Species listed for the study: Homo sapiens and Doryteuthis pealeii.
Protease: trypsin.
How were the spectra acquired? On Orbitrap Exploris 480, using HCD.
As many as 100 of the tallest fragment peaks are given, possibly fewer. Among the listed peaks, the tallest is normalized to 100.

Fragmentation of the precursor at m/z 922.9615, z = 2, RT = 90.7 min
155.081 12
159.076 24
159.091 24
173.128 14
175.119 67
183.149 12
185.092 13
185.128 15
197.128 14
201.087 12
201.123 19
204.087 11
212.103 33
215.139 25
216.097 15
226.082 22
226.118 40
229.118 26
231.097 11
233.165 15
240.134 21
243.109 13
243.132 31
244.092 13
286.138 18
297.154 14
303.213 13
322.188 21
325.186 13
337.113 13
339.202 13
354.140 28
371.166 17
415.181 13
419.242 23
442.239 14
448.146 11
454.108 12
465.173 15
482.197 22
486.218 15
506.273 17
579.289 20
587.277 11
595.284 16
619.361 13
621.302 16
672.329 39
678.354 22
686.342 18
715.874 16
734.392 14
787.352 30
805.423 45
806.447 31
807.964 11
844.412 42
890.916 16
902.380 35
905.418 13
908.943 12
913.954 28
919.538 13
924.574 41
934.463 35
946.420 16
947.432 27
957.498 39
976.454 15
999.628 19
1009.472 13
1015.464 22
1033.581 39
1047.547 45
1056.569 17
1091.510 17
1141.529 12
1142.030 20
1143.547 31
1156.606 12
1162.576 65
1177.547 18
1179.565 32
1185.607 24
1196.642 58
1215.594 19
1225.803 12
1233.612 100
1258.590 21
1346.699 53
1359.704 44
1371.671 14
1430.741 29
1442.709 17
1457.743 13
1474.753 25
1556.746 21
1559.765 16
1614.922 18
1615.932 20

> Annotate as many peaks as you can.
y1 = 175.119, y3 = 419.242, y4 = 506.273, y5 = 619.361, y7 = 805.423, y8 = 934.463, y9 = 1047.547, y10 = 1162.576, y11 = 1233.612, y12 = 1346.699, y13 = 1474.753, b2 = 243.109, b3 = 371.166, y11-H2O = 1215.594, b2-NH3 = 226.082, b3-NH3 = 354.140, b4-NH3 = 482.197, b5-NH3 = 595.284, p-H2O(2+) = 913.954, DLEG internal = 415.181

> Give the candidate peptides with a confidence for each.
QNQQLADLEGEISMLR
Match confidence: almost certain

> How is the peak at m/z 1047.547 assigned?
That peak, m/z 1047.547, is y9: the last 9 residues (LEGEISMLR), charge 1+.